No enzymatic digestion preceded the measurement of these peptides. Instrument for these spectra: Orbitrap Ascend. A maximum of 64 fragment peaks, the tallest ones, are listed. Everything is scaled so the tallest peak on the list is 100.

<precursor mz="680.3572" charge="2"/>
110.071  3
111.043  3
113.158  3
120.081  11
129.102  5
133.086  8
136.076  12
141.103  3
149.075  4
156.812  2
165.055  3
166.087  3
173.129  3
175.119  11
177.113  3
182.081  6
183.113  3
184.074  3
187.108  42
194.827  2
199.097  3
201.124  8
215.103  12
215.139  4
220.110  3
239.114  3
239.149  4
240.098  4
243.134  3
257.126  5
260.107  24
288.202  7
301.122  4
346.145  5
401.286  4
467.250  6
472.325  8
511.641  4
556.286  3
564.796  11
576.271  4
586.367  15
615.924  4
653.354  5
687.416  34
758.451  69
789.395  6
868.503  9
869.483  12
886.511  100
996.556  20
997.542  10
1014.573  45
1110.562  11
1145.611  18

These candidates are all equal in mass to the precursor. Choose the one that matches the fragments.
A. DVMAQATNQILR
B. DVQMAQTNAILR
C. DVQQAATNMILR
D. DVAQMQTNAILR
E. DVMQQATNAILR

DVMQQATNAILR, choice E. Count of matched b and y ions: 7 for A, 9 for B, 5 for C, 8 for D and 12 for E.

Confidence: 0.99
Peak annotations: 175.119: y1, 288.202: y2, 401.286: y3, 472.325: y4, 586.367: y5, 687.416: y6, 758.451: y7, 886.511: y8, 1014.573: y9, 1145.611: y10, 215.103: b2, 346.145: b3, 868.503: y8-H2O, 869.483: y8-NH3, 996.556: y9-H2O, 997.542: y9-NH3, 564.796: y10-NH3++, 187.108: a2, 257.126: int QQ, 260.107: int MQ